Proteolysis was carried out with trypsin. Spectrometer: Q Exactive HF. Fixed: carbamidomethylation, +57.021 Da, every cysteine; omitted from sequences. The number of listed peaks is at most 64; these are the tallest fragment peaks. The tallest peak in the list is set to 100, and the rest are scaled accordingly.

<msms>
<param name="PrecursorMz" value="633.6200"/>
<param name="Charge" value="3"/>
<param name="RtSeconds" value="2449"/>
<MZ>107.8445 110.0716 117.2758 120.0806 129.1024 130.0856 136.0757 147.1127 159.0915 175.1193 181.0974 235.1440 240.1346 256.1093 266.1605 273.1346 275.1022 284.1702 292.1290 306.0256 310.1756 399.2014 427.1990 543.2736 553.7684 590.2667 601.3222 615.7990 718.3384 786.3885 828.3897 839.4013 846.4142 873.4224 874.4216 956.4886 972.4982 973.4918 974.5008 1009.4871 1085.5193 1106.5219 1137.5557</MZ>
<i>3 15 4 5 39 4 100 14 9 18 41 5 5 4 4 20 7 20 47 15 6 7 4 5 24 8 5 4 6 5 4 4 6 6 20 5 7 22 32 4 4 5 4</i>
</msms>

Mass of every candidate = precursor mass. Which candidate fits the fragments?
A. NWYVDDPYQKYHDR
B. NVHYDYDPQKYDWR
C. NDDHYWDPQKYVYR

A
Count of matched b and y ions: 8 for A, 1 for B and 1 for C.

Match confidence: 99%
Assigned peaks: 110.0716 -> imm. H; 136.0757 -> imm. Y; 159.0915 -> imm. W; 175.1193 -> y1; 273.1346 -> a2; 427.1990 -> y3; 553.7684 -> y8(2+); 590.2667 -> y4; 718.3384 -> y11(2+); 846.4142 -> y6; 1009.4871 -> y7; 1106.5219 -> y8